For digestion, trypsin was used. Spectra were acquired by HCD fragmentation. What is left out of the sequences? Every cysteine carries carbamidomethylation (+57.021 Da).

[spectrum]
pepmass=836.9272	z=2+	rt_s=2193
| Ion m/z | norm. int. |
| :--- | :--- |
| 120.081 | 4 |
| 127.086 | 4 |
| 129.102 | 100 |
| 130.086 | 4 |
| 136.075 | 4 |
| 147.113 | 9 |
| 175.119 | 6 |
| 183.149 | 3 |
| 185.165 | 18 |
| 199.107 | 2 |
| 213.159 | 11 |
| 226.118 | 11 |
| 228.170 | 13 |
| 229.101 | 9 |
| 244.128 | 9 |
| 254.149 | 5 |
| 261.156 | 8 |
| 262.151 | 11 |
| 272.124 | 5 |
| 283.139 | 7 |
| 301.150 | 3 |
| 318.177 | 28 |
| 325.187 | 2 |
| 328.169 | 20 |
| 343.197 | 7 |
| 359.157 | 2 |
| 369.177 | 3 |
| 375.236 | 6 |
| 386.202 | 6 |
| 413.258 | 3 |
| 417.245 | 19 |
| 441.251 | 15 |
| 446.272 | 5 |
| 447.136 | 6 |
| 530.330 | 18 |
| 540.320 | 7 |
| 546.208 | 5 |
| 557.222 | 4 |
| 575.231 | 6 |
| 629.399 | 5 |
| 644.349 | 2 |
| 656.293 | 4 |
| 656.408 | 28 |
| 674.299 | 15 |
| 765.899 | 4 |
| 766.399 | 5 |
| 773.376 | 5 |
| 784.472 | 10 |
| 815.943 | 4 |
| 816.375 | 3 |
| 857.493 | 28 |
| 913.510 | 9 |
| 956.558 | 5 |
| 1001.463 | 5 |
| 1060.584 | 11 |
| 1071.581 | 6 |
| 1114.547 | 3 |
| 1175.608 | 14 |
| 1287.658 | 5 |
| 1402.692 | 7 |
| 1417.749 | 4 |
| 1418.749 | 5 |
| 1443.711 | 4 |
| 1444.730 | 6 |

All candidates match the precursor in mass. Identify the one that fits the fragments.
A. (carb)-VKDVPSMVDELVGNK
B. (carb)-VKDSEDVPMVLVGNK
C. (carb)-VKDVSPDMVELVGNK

(B)

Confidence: 90%
Ion assignments: {"129.102": "y1-H2O", "857.493": "y8", "318.177": "y3", "328.169": "internal-VPM", "417.245": "y4", "530.330": "y5", "441.251": "internal-PMVL", "244.128": "y2-NH3", "147.113": "y1", "261.156": "y2", "540.320": "internal-PMVLV", "1402.692": "y13", "447.136": "internal-DSED", "386.202": "b3", "1071.581": "y10", "629.399": "y6", "956.558": "y9", "254.149": "b2-NH3", "1287.658": "y12", "766.399": "y14^2+ isotope", "130.086": "y1-NH3", "765.899": "y14^2+", "369.177": "b3-NH3", "301.150": "y3-NH3", "816.375": "b7"}